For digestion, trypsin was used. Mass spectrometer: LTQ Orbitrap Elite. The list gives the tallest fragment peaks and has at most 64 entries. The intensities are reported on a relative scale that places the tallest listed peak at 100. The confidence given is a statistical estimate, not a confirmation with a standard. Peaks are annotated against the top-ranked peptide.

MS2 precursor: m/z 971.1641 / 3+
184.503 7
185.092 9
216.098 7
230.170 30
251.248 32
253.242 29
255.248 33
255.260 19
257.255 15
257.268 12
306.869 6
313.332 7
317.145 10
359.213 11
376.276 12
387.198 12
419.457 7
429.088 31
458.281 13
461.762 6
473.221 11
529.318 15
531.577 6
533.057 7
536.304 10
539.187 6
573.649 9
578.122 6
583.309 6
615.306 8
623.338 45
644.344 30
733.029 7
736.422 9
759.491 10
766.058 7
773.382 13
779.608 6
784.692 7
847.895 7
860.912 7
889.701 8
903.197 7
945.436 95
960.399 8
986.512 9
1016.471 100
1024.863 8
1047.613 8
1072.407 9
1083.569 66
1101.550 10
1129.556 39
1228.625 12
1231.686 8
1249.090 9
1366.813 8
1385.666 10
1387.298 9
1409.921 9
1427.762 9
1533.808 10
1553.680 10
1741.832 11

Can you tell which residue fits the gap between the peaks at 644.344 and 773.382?
Delta = 129.038; match: glutamate (E) (residue mass 129.043).

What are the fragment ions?
376.28 → y_1 +K(+229.16)
536.30 → y_2 +C(+57.02)
623.34 → y_3 +S
736.42 → y_4 +L
986.51 → y_6 +SY
1083.57 → y_7 +P
359.21 → b_1 +(+229.16)-E
458.28 → b_2 +V
529.32 → b_3 +A
644.34 → b_4 +D
773.38 → b_5 +E
945.44 → b_7 +GD
1016.47 → b_8 +A
1129.56 → b_9 +L
1228.63 → b_10 +V
185.09 → internal-PS
216.10 → internal-SQ
317.15 → internal-SQT
230.17 → whole tag

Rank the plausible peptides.
1. (+229.16)-EVADEGDALVAGGVSQTPSYLSC(+57.02)K(+229.16) (confidence 99%)

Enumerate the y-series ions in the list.
y1, y2, y3, y4, y6 and y7.

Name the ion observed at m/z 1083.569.
The ion at m/z 1083.569 is y_7, corresponding to the last 7 residues (PSYLSCK), charge 1+.

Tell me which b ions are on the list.
b1, b2, b3, b4, b5, b7, b8, b9 and b10.

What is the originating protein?
Betaine-homocysteine methyltransferase (A0A3Q2E172), residues 114 to 137; it is shared, with other genes numbering 1.